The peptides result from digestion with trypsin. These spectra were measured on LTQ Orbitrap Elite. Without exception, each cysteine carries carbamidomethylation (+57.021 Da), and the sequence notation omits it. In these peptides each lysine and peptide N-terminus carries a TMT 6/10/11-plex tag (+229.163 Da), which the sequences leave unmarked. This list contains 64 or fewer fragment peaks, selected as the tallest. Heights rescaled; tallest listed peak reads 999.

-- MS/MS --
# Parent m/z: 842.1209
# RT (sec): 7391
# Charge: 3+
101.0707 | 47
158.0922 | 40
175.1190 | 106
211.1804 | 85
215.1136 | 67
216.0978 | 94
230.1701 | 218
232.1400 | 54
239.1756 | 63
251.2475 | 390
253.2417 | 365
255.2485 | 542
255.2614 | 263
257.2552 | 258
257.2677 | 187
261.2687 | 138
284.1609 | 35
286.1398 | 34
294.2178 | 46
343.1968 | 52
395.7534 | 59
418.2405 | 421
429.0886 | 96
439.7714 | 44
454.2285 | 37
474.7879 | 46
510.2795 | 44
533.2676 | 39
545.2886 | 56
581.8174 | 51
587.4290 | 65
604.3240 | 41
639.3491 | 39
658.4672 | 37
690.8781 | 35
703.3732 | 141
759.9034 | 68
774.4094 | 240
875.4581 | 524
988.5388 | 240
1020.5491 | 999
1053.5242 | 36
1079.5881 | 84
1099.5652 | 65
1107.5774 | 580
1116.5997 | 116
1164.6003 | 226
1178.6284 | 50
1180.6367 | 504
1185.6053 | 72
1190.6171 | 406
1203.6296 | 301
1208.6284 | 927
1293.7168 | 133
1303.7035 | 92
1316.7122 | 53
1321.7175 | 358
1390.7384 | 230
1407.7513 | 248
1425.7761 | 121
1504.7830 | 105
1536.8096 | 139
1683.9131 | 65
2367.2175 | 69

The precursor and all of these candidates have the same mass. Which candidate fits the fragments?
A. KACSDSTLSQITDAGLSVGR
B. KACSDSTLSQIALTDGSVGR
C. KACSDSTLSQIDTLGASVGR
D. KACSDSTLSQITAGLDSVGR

Option: D; peptide: KACSDSTLSQITAGLDSVGR. b and y ions with a match: 18 for A, 17 for B, 17 for C and 20 for D.

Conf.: confident, 99%
Annotation: y1+ at 175.1190, y2+ at 232.1400, y4+ at 418.2405, y5+ at 533.2676, y7+ at 703.3732, y8+ at 774.4094, y9+ at 875.4581, y10+ at 988.5388, y11+ at 1116.5997, y12+ at 1203.6296, y13+ at 1316.7122, y15+ at 1504.7830, b1+ at 587.4290, b1++ at 294.2178, b2+ at 658.4672, b5+ at 1020.5491, b6+ at 1107.5774, b7+ at 1208.6284, b8+ at 1321.7175, b10+ at 1536.8096, y1-NH3+ at 158.0922, y2-NH3+ at 215.1136, y11-NH3+ at 1099.5652, b6-H2O++ at 545.2886, b7-H2O+ at 1190.6171, b8-H2O+ at 1303.7035, b9-H2O+ at 1390.7384, b10-H2O++ at 759.9034, a6+ at 1079.5881, a7+ at 1180.6367, a8+ at 1293.7168, SQ internal at 216.0978, GLD internal at 286.1398, QIT internal at 343.1968, imm Q at 101.0707, whole tag at 230.1701